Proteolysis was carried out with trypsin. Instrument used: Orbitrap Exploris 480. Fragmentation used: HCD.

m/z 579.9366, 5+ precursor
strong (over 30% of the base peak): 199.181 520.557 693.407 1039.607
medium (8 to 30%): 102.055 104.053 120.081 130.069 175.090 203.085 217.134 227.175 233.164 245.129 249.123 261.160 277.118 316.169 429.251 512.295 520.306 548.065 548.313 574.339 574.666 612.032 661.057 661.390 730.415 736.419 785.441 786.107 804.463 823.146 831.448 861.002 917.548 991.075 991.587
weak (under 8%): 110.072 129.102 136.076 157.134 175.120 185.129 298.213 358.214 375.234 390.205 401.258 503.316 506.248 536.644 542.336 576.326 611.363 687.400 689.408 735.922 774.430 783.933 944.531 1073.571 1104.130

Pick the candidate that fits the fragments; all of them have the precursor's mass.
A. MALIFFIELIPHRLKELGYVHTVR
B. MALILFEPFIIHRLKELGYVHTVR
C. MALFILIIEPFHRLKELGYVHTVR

B, MALILFEPFIIHRLKELGYVHTVR. Matched fragment ions of the b and y series: 17 for A, 28 for B and 17 for C.

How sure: 99%
Assignments:
102.06  imm(E)
104.05  imm(M)
110.07  imm(H)
120.08  imm(F)
136.08  imm(Y)
157.13  internal-AL-CO
175.09  a2
175.12  y1
185.13  internal-AL
199.18  internal-LI-CO
203.09  b2
217.13  internal-PF-CO
227.18  internal-LI
233.16  internal-LF-CO
245.13  internal-PF
249.12  internal-FE-CO
261.16  internal-LF
277.12  internal-FE
298.21  internal-ALI
316.17  b3
358.21  y3-NH3
375.23  y3
390.21  internal-LFE
401.26  a4
429.25  b4
512.30  y4
536.64  y13^3
542.34  b5
574.34  y14^3
576.33  parent-H2O^5
611.36  y5
612.03  y15^3
661.06  y16^3
661.39  y16^3 M+1
689.41  b6
693.41  y17^3
735.92  y12^2
736.42  y18^3
774.43  y6
785.44  y19^3
804.46  y13^2
823.15  y20^3
831.45  y7
861.00  y14^2
917.55  y15^2
944.53  y8
991.08  y16^2
1039.61  y17^2
1073.57  y9
1104.13  y18^2